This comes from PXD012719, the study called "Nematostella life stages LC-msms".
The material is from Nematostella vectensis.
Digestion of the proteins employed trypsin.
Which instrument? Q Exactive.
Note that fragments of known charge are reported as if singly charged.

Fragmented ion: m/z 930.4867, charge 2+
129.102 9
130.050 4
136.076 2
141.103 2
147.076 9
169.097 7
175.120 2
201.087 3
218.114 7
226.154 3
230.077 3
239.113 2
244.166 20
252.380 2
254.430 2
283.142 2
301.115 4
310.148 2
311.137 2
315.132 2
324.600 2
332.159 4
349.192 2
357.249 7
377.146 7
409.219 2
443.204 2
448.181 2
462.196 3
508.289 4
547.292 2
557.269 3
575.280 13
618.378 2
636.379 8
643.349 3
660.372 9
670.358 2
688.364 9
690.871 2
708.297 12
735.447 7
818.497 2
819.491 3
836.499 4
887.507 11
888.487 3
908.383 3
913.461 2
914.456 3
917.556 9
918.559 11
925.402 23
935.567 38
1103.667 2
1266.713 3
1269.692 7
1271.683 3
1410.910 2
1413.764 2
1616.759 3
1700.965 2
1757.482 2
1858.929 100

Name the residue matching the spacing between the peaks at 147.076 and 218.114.
A residue mass of 71.037, that of alanine (A), matches the observed gap of 71.038.

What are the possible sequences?
* KVTHAVVTVPAYFNDAQ 0.99

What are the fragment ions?
ion	m/z
y1-NH3	130.050
imm(Y)	136.076
y1	147.076
y2-NH3	201.087
y2	218.114
internal NDA	301.115
internal THA	310.148
y3-H2O	315.132
internal PAY	332.159
internal FND	377.146
internal VTHA	409.219
internal FNDA	448.181
b6-H2O	618.378
b6	636.379
internal PAYFND	708.297
b7	735.447
b8-H2O	818.497
b8	836.499
y8-NH3	908.383
b9-H2O	917.556
y8	925.402
b9	935.567
b11	1103.667
b12	1266.713
b13	1413.764

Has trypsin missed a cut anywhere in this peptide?
1, after K1.